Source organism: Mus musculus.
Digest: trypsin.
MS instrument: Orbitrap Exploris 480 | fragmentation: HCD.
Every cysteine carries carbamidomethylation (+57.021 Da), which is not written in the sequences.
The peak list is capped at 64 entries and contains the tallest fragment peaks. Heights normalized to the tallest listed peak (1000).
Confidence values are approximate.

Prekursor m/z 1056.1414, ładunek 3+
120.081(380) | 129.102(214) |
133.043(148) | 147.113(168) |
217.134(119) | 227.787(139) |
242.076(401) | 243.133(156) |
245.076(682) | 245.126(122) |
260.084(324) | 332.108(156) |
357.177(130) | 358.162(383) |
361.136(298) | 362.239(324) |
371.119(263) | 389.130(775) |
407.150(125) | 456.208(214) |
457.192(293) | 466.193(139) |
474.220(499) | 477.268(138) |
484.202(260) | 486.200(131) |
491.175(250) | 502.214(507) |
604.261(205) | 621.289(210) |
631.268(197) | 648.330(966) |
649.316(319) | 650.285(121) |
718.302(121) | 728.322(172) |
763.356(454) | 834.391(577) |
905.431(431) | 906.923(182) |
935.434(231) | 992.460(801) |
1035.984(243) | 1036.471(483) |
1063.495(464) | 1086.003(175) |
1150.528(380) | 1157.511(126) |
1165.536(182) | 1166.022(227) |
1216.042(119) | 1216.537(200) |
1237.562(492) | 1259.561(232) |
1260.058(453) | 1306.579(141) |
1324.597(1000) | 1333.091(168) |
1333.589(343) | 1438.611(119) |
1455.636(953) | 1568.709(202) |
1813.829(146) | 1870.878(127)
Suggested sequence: GSDELFSTCVSNGPFIMSSSASAAN[Deamidated]GNDSKK (0.90); or GSDELFSTCVSNGPFIMSSSASAANGN[Deamidated]DSKK (0.10)
Localization is not certain.
Modified residues: deamidation on N25
Calculated monoisotopic mass: 3165.3867 Da
Backbone bonds with an ion: 21 of 30
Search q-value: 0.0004
Taxon: Mus musculus
Precursor neutral mass: 3165.402 Da
Order taken from the database: G1-D3, T8-N12, P14-F15, G26-N27, S29-K30
Interpreted peaks (top candidate):
| m/z | ion |
|---|---|
| 1324.597 | y14 |
| 648.330 | y6 |
| 1455.636 | y15 |
| 992.460 | y10 |
| 389.130 | b4 |
| 245.076 | int(DE) |
| 834.391 | y8 |
| 502.214 | b5 |
| 474.220 | a5 |
| 1237.562 | y13 |
| 1063.495 | y11 |
| 763.356 | y7 |
| 1260.058 | y25++ M+1 |
| 905.431 | y9 |
| 242.076 | b3-H2O |
| 358.162 | int(DEL) |
| 1150.528 | y12 |
| 120.081 | imm. F |
| 1333.589 | y26++ M+1 |
| 362.239 | y3 |
| 260.084 | b3 |
| 361.136 | a4 |
| 371.119 | b4-H2O |
| 484.202 | b5-H2O |
| 1259.561 | y25++ |
| 935.434 | y19++ |
| 129.102 | y1-H2O |
| 1568.709 | y16 |
| 1216.537 | y24++ M+1 |
| 631.268 | b6-H2O |
| 906.923 | y18++ |
| 728.322 | y15++ |
| 147.113 | y1 |
| 1333.091 | y26++ |
| 332.108 | int(SDE) |
| 243.133 | int(EL) |
| 133.043 | imm. C(cam) |
| 1306.579 | y14-H2O |
| 477.268 | y4 |
| 245.126 | int(PF) |
| 718.302 | b7-H2O |
| 1216.042 | y24++ |
| 217.134 | int(PF-CO) |
| 1438.611 | y15-NH3 |